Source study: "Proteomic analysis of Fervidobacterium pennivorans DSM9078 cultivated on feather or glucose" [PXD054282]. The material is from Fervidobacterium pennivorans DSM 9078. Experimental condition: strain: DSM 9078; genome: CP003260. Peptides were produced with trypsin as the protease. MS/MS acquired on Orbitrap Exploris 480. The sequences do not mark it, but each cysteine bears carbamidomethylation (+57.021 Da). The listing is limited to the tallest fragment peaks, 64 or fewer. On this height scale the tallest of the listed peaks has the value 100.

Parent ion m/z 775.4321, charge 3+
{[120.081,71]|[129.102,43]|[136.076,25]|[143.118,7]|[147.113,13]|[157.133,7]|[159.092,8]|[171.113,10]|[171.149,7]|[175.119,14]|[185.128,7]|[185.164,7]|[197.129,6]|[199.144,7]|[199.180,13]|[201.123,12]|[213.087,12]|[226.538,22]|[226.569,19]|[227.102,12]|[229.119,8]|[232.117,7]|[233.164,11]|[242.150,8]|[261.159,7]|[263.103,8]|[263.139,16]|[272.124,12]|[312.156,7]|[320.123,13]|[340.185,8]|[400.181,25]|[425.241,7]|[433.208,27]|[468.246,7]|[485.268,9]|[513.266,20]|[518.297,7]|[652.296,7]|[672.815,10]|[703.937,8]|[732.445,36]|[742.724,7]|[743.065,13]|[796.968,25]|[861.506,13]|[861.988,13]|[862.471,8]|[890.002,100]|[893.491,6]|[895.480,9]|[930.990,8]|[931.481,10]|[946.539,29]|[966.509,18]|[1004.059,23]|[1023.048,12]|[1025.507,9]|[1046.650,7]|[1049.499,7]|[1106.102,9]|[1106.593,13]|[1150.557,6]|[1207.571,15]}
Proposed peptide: LGFDIGEEGPVFPLRGPIVVGR
Reliability: 90%
Modified residues: none
Error: +2.4 ppm
Share of listed intensity explained: 40%
Source protein: Phenylalanine--tRNA ligase beta subunit (pheT, H9UCZ5)
Residues: 26-47
Protein's organism: Fervidobacterium pennivorans
Measured neutral mass: 2323.274 Da
Assignments:
890.00	y17++
120.08	imm F
732.45	y14++
946.54	y18++
433.21	b4+
796.97	y15++
1004.06	y19++
175.12	y1+
320.12	internal GFD
171.11	b2+
1106.10	y21++
703.94	y13++
1046.65	y10-NH3+
143.12	a2+